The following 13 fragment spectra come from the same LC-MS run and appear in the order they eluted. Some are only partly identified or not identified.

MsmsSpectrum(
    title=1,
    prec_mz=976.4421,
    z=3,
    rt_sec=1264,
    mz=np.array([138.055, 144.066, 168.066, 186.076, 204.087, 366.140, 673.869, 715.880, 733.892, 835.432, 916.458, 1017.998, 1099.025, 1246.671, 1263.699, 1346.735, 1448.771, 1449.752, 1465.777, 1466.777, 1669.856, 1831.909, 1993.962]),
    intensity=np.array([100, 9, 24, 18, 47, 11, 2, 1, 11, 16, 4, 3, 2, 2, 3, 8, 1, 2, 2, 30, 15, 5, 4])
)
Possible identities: not identified

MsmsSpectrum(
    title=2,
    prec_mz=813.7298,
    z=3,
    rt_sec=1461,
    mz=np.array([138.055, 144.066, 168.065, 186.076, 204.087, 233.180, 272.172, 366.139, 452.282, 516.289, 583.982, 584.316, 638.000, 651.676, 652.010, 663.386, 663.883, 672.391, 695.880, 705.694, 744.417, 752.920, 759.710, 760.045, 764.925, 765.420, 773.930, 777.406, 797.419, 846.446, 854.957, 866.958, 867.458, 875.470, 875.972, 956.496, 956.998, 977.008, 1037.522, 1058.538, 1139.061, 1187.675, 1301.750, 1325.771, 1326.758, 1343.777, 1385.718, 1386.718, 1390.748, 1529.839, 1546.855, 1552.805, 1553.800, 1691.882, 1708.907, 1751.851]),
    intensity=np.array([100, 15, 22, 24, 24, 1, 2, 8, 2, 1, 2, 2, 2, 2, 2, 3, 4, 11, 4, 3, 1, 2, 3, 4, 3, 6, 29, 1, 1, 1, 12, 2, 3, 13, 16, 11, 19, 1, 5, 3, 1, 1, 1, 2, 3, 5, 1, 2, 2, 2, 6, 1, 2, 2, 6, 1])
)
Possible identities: not identified

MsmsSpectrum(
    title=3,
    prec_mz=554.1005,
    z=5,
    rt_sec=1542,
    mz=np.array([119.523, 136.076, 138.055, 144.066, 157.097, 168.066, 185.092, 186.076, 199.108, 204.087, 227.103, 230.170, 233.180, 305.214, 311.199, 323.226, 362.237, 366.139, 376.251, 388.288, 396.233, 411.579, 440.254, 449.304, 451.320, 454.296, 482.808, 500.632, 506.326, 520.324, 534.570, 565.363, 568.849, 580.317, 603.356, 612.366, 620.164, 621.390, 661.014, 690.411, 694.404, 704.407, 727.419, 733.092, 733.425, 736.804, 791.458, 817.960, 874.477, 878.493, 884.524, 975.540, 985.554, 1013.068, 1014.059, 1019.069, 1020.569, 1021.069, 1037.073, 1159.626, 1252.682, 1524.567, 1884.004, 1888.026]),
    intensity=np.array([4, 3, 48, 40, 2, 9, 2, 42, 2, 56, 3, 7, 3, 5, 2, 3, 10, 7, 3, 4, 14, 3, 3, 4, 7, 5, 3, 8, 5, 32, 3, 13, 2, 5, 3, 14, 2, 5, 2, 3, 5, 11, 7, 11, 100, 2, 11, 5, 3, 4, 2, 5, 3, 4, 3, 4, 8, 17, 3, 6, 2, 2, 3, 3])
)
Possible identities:
  [TMTpro]-ASGSK[TMTpro]PSPSPENK[TMTpro] plus O-linked sugar of composition HexNAc2Hex1 (+568.212 Da), site not determined	90%
Peaks accounted for:
HexNAc fragment 138.055
HexNAc fragment 144.066
internal PS-CO 157.097
HexNAc-2H2O 168.066
internal PS 185.092
HexNAc-H2O 186.076
internal PE-CO 199.108
HexNAc 204.087
internal PE 227.103
whole tag 305.214
HexHexNAc 366.139
b1 376.251
y4++ 396.233
y1 451.320
b5++ 520.324
y2 565.363
b6++ 568.849
y8++ 580.317
b7-H2O++ 603.356
b7++ 612.366
y3 694.404
b9++ 704.407
Y0+++ 733.425
y4 791.458
b12++ 874.477
y5 878.493
y6 975.540
y8 1159.626

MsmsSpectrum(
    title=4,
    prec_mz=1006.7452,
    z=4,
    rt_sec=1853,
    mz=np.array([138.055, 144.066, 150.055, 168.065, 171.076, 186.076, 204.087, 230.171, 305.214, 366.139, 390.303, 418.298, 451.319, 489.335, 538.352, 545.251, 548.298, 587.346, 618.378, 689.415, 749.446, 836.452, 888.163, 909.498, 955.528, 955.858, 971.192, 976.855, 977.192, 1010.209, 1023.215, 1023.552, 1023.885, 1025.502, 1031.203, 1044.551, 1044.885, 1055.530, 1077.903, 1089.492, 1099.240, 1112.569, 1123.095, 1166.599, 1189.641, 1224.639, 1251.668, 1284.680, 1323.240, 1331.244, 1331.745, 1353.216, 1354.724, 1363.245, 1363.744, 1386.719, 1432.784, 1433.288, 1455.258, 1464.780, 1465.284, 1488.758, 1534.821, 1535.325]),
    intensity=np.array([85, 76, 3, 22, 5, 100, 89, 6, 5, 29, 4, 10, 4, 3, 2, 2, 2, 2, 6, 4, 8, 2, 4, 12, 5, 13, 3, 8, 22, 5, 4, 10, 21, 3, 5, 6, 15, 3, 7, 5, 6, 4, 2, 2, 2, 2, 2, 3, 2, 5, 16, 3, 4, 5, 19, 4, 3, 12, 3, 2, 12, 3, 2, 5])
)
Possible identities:
  [TMTpro]-IAEAM[Oxidation]LQTTTRPN[Glycan:HexNAc4Hex3]QTPNSK[TMTpro]	90%
Theoretical neutral mass: 4022.9485 Da
Precursor error: +0.8 ppm
Share of listed intensity explained: 69%
Bonds covered: 9 of 18
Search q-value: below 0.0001
Residues the ladder does not order: L6-R11, P12-T15, P16-N17
Peaks accounted for:
HexNAc fragment 138.055
HexNAc fragment 144.066
HexNAc-2H2O 168.065
HexNAc-H2O 186.076
HexNAc 204.087
whole tag 305.214
HexHexNAc 366.139
a1 390.303
b1 418.298
y1 451.319
b2 489.335
y2 538.352
b3 618.378
b4 689.415
y4 749.446
b5 836.452
Y1+++ 976.855
Y1+++ 13C 977.192
Y2+++ 1044.551
Y2+++ 13C 1044.885
y8 1189.641
Y0++ 1363.245
Y1++ 1464.780

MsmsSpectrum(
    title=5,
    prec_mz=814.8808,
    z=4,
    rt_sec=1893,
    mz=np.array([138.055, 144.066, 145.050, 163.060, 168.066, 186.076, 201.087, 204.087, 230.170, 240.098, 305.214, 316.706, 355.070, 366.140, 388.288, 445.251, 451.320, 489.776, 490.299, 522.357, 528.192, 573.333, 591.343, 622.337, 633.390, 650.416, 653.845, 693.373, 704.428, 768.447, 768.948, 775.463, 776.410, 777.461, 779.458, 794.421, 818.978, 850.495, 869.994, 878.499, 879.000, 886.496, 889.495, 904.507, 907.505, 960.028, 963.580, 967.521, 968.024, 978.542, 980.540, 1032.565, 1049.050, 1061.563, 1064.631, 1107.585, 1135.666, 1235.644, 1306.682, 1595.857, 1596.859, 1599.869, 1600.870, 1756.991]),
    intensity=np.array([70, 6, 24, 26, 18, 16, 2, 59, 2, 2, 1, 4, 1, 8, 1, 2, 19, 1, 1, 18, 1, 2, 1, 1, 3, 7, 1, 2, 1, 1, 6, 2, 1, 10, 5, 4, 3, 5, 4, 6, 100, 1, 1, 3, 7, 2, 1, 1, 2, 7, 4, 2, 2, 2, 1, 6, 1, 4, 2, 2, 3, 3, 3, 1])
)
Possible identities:
  [TMTpro]-N[Glycan:HexNAc2Hex8]ATLAEQAK[TMTpro]	90%
Theoretical neutral mass: 3255.4883 Da
Precursor error: +1.8 ppm
Share of listed intensity explained: 73%
Bonds covered: 8 of 8
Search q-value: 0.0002
Residues the ladder does not order: none
Peaks accounted for:
HexNAc fragment 138.055
HexNAc fragment 144.066
HexNAc-2H2O 168.066
HexNAc-H2O 186.076
internal AE 201.087
HexNAc 204.087
whole tag 305.214
HexHexNAc 366.140
y1 451.320
b2 490.299
y2 522.357
Hex2HexNAc 528.192
b3-H2O 573.333
b3 591.343
y3-NH3 633.390
y3 650.416
b4 704.428
b5 775.463
Y0++ 777.461
y4 779.458
y5 850.495
Y1++ 879.000
b6-H2O 886.496
b6 904.507
y6 963.580
Y2++ 980.540
b7 1032.565
Y3++ 1061.563
y7 1064.631
y8 1135.666
Y1 1756.991

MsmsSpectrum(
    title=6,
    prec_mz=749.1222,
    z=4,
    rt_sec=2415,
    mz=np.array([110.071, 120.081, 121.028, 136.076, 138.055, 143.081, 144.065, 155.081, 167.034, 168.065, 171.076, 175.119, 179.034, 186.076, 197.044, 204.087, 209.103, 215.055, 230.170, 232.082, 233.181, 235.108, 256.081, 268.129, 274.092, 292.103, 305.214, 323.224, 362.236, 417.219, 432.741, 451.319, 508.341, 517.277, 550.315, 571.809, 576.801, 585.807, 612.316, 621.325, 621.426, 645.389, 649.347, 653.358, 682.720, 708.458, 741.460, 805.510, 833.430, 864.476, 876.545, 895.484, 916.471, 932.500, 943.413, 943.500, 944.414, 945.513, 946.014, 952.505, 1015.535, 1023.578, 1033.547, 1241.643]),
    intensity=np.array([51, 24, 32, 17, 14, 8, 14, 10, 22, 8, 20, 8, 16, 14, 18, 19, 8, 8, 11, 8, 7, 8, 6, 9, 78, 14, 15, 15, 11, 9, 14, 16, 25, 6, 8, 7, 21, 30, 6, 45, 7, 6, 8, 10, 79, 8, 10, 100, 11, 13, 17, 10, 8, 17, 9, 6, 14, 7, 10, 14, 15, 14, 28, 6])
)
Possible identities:
  [TMTpro]-STGPEGVTHAPSLGK[TMTpro] with O-linked sugar of composition HexNAc1Hex1NeuAc2 (+947.323 Da); the site is not settled	90%
Peaks accounted for:
Imm-H 110.071
HexNAc fragment 138.055
HexNAc fragment 144.065
internal GP 155.081
HexNAc-2H2O 168.065
HexNAc-H2O 186.076
HexNAc 204.087
internal HA 209.103
NeuAc-H2O 274.092
NeuAc 292.103
whole tag 305.214
y1 451.319
y2 508.341
b3 550.315
b9-H2O++ 576.801
b9++ 585.807
b10-H2O++ 612.316
b10++ 621.325
y3 621.426
Y0+++ 682.720
y4 708.458
y5 805.510
b6 833.430
y6 876.545
b7 932.500
b8-H2O 1015.535
Y0++ 1023.578
b8 1033.547
b10 1241.643

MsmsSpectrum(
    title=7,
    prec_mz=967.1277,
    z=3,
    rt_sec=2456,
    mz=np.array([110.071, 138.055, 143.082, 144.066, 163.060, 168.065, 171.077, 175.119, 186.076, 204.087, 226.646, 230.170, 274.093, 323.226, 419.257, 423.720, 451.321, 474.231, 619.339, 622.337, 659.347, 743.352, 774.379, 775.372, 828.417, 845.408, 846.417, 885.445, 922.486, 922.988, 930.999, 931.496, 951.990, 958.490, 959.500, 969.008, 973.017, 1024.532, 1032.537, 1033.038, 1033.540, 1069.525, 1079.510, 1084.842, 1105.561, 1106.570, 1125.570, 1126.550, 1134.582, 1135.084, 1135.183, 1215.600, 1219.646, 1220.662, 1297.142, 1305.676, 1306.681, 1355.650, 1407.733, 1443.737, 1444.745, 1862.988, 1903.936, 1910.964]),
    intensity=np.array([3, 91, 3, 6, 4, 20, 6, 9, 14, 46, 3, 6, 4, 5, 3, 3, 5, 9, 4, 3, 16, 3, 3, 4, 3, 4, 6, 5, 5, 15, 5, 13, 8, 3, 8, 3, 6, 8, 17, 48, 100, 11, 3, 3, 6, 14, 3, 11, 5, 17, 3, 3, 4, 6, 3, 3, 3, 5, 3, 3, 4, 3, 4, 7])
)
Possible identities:
  [TMTpro]-N[Glycan:HexNAc2Hex3Fuc1]HSIFLADINQER	90%
Theoretical neutral mass: 2898.3566 Da
Precursor error: +1.6 ppm
Share of listed intensity explained: 38%
Bonds covered: 8 of 12
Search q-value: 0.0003
Residues the ladder does not order: S3-I4, I9-E12
Peaks accounted for:
Imm-H 110.071
HexNAc fragment 138.055
HexNAc fragment 144.066
HexNAc-2H2O 168.065
y1 175.119
HexNAc-H2O 186.076
HexNAc 204.087
b1 419.257
y5 659.347
y6 774.379
y7 845.408
Y0++ 930.999
y8 958.490
Y1++ 1032.537
y9 1105.561
y11 1305.676
y11 13C 1306.681

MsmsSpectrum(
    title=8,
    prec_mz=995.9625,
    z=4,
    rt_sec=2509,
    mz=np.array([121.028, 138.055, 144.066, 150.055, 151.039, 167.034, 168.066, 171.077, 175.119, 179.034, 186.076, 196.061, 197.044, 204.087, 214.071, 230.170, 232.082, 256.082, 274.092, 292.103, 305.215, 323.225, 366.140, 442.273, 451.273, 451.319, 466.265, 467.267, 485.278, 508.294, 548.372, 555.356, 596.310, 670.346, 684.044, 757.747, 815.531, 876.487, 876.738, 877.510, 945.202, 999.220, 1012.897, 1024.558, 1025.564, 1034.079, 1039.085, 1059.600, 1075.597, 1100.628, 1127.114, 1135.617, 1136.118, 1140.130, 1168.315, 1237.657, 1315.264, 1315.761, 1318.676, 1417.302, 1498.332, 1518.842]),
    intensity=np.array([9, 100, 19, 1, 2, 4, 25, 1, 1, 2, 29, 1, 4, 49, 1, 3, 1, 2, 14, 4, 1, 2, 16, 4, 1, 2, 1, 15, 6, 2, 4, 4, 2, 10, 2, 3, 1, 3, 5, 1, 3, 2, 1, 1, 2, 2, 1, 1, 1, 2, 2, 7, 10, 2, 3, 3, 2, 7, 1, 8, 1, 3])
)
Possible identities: no reliable match

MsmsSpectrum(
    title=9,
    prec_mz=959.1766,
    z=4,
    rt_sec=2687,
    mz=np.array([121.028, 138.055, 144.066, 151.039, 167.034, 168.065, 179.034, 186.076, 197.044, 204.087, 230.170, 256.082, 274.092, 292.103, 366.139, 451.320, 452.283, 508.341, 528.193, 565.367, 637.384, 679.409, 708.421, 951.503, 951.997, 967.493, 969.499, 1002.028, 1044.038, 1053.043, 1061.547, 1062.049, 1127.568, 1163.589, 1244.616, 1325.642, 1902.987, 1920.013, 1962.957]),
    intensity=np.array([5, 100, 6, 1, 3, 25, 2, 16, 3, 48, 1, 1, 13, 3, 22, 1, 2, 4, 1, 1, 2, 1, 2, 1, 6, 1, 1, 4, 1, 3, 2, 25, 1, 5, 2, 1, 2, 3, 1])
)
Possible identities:
  [TMTpro]-FLNN[Glycan:HexNAc4Hex5NeuAc1]GTC[Carbamidomethyl]TAEGK[TMTpro]	90%
Theoretical neutral mass: 3832.6838 Da
Precursor error: -1.7 ppm
Share of listed intensity explained: 89%
Bonds covered: 9 of 11
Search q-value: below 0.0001
Residues the ladder does not order: G5-T6, C7-T8
Peaks accounted for:
HexNAc fragment 138.055
HexNAc fragment 144.066
HexNAc-2H2O 168.065
HexNAc-H2O 186.076
HexNAc 204.087
NeuAc-H2O 274.092
NeuAc 292.103
HexHexNAc 366.139
y1 451.320
b1 452.283
y2 508.341
Hex2HexNAc 528.193
b2 565.367
y3 637.384
b3 679.409
y4 708.421
y6 969.499
Y1++ 1062.049
y8 1127.568
Y2++ 1163.589
Y3++ 1244.616
Y4++ 1325.642
Y0 1920.013

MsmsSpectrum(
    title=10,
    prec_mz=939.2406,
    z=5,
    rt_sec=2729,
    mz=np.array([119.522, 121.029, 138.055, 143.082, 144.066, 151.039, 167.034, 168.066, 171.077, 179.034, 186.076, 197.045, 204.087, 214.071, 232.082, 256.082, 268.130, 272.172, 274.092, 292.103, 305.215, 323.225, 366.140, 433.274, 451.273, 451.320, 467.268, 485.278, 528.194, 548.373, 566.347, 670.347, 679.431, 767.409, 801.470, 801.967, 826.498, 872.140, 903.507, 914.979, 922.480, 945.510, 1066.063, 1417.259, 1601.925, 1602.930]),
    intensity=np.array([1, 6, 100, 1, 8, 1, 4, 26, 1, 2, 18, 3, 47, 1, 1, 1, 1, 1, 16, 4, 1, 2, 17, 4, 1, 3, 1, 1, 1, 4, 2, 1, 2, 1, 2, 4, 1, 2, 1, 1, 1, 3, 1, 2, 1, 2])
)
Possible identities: unknown

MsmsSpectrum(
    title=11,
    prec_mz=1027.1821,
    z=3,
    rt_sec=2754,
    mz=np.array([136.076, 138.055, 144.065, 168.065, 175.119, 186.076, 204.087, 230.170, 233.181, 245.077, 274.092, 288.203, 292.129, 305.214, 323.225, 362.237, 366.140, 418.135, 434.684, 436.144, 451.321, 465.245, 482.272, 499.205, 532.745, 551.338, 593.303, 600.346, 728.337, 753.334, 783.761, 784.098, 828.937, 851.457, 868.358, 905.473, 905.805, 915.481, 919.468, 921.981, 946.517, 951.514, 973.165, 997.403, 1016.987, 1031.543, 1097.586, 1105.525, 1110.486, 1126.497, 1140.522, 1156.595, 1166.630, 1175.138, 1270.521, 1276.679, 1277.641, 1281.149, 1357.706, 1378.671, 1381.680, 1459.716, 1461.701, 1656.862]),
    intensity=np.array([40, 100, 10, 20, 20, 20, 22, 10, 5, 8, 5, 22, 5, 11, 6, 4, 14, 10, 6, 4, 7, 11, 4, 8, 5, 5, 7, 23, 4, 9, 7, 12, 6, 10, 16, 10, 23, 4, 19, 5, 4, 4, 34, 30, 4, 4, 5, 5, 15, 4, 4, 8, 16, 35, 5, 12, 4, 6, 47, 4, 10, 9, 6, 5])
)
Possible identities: not identified

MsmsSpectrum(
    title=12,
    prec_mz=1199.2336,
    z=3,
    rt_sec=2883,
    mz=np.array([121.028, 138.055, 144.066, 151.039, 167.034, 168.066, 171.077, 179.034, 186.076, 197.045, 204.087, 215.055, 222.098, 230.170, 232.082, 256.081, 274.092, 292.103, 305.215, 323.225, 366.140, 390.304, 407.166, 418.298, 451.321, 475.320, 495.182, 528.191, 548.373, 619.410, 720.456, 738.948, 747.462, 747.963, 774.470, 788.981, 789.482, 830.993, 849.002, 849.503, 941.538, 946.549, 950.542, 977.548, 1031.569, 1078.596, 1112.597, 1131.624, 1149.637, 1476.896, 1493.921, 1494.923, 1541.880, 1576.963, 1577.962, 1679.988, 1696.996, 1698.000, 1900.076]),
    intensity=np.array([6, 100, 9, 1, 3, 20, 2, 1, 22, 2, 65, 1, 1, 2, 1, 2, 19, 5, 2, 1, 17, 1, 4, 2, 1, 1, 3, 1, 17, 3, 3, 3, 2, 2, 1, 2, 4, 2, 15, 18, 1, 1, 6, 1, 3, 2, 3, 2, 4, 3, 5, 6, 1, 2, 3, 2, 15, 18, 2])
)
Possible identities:
  [TMTpro]-IENITAPK[TMTpro], glycosylated (about 2102 Da of glycan, composition uncertain)	90%
Peaks accounted for:
HexNAc fragment 138.055
HexNAc fragment 144.066
HexNAc-2H2O 168.066
HexNAc-H2O 186.076
HexNAc 204.087
whole tag 305.215
HexHexNAc 366.140
a1 390.304
b1 418.298
y1 451.321
Hex2HexNAc 528.191
y2 548.373
y3 619.410
y4 720.456
Y0++ 747.462
Y0++ 13C 747.963
b4 774.470
Y1++ 849.002
Y1++ 13C 849.503
b6 946.549
Y2++ 950.542
Y3++ 1031.569
Y4++ 1112.597
Y0 1493.921
Y0 13C 1494.923
Y1 1696.996
Y1 13C 1698.000
Y2 1900.076

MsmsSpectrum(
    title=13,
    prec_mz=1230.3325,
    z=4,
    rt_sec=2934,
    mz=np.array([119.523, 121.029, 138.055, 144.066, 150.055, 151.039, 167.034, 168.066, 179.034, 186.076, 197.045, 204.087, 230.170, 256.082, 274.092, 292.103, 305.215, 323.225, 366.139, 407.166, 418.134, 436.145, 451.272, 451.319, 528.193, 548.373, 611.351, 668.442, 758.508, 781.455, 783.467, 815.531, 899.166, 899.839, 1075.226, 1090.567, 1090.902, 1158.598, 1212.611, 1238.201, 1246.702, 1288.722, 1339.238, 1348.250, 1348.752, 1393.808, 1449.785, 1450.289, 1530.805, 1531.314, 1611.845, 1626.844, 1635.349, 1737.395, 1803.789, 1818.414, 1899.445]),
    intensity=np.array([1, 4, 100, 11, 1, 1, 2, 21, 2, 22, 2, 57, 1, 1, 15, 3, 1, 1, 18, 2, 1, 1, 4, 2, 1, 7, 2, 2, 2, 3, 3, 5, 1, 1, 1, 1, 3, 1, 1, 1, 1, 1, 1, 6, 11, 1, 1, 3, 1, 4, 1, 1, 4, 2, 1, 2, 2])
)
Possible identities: none found

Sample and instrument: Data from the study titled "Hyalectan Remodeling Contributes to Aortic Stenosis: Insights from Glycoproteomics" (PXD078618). Species: Homo sapiens. Sample conditions: material: aortic valve leaflet; extract: guanidine HCl extract, glycopeptide enriched (HILIC-Z); multiplexed groups: control valve, noncalcified and calcified regions of diseased valve, pooled reference. Digested with trypsin. MS/MS on Orbitrap Ascend, fragmentation by HCD.